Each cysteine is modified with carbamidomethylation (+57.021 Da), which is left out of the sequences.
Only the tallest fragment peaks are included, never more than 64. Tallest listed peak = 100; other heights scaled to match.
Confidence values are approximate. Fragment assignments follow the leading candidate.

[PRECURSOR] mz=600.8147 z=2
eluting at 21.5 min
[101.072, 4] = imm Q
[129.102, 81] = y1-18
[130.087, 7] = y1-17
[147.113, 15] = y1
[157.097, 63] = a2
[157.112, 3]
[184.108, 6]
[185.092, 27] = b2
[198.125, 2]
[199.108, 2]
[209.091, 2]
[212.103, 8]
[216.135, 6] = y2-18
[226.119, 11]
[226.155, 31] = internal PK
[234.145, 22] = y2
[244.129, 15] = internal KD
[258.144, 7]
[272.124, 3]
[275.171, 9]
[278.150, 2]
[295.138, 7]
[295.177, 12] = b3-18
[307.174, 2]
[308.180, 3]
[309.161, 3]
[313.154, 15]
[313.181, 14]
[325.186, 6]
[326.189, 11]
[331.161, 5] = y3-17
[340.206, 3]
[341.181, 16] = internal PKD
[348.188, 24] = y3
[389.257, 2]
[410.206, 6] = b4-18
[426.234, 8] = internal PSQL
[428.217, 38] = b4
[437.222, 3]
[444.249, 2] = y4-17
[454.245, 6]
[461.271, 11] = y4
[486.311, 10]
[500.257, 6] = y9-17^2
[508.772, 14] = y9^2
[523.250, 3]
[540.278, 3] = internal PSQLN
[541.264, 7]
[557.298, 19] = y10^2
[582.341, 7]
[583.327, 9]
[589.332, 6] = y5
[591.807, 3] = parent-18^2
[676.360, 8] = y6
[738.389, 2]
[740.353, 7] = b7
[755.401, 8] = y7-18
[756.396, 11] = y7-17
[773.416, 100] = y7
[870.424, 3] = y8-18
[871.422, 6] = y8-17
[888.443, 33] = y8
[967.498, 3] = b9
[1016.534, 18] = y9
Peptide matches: {"SPKDPSQLNSK": 0.99}
Elemental formula: C50H85N15O19
Theoretical neutral mass: 1199.6146 Da
Precursor error: +0.2 ppm
Intensity explained: 79%
Species: Homo sapiens
Neutral mass: 1199.615 Da
Residues the ladder does not order: none

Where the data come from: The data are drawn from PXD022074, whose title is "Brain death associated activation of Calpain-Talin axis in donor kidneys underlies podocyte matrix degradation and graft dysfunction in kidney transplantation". The sample is from Homo sapiens. Sample conditions: run type: fraction series; material: kidney cortex biopsy, pooled; fraction: gel slice 14. Enzyme used for proteolysis: trypsin. The data come from Q Exactive HF.